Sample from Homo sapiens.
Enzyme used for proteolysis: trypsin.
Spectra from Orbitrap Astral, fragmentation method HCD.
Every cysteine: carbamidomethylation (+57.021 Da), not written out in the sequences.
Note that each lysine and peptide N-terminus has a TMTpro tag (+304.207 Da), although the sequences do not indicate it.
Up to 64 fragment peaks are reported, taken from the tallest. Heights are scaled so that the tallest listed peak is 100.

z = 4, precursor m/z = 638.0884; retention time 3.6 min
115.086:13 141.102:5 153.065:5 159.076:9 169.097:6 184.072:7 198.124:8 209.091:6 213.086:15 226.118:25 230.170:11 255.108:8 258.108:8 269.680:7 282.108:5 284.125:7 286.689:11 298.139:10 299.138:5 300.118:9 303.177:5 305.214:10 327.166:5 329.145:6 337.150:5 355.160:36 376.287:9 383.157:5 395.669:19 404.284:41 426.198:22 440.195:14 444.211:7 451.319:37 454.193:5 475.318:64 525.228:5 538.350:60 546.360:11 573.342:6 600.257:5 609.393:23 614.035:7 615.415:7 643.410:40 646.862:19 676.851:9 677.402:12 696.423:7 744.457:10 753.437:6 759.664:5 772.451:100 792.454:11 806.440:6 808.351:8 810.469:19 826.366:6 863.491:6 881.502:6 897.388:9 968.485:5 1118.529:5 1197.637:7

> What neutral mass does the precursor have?
2548.324 Da = 4 × (m/z − 1.00728).

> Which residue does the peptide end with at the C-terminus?
Lysine (K).

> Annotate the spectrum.
- y1 +K, 451.319
- y2 +S, 538.350
- y2^2+, 269.680
- y3 +A, 609.393
- y4 +S, 696.423
- y5 +G, 753.437
- y6 +G, 810.469
- y7 +A, 881.502
- y12^2+, 676.851
- b1 +V, 404.284
- b2 +A, 475.318
- b4 +PA, 643.410
- b5 +E, 772.451
- b9, 1197.637
- y6-H2O, 792.454
- y7-H2O, 863.491
- a1, 376.287
- a4, 615.415
- a5, 744.457
- internal AP-CO, 141.102
- internal SA, 159.076
- internal AP, 169.097
- internal PQ-CO, 198.124
- internal PD, 213.086
- internal PQ, 226.118
- internal QE, 258.108
- internal PDS-H2O, 282.108
- internal APD, 284.125
- internal PAE, 298.139
- internal PDS, 300.118
- internal QEA, 329.145
- internal EPQ-H2O, 337.150
- internal EPQ, 355.160
- internal AEPQ, 426.198
- whole tag, 305.214

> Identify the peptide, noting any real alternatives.
VAPAEPQEAPDSTAAGGSASK (confidence 99%)